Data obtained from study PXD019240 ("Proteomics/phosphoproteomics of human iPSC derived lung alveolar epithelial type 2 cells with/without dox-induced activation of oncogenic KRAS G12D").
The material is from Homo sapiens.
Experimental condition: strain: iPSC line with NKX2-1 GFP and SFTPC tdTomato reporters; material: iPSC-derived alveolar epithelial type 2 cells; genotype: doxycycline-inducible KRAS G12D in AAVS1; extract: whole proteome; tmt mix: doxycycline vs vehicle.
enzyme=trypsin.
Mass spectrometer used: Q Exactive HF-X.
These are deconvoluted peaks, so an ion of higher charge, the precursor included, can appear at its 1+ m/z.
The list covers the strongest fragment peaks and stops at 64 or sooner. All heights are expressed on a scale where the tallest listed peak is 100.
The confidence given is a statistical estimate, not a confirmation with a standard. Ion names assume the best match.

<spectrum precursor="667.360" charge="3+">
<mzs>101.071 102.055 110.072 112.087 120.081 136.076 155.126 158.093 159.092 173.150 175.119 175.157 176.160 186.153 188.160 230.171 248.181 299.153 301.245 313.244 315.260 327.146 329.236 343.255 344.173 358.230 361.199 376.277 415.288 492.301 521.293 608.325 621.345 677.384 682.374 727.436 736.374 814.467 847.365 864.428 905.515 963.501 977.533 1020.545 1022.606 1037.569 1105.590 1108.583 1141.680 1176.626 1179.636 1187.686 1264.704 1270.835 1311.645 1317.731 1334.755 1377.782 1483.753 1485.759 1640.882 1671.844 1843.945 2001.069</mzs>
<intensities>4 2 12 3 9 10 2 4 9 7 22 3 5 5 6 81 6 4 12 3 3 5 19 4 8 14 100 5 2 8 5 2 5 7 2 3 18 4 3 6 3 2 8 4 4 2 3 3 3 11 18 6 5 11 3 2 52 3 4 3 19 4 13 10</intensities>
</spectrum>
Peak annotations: 101.071 immonium Q, 102.055 immonium E, 112.087 immonium R-NH3, 120.081 immonium F, 136.076 immonium Y, 158.093 y1-NH3, 159.092 immonium W, 175.119 y1, 230.171 tag ion, 301.245 a1, 329.236 b1, 344.173 y2-NH3, 361.199 y2, 492.301 b2, 621.345 b3, 677.384 internal-GK[TMT6plex]FD, 736.374 b4, 864.428 b5, 963.501 b6, 1020.545 y6-NH3, 1037.569 y6, 1264.704 y8, 1377.782 b8, 1671.844 y11
Proposed peptide: [TMT6plex]-VYEDQVGK[TMT6plex]FDWR
Reliability: 0.99
Runners-up: none found
Elemental formula: C87[13C]8H140N20[15N]2O25
Theoretical neutral mass: 1999.0569 Da
Bond coverage: 9 of 11
Protein: ER membrane protein complex subunit 1 (EMC1, Q8N766)
Position in protein: 22-33
Protein's organism: Homo sapiens
Peptide ends: one end was not made by the enzyme
Order taken from the database: G7-K8, F9-D10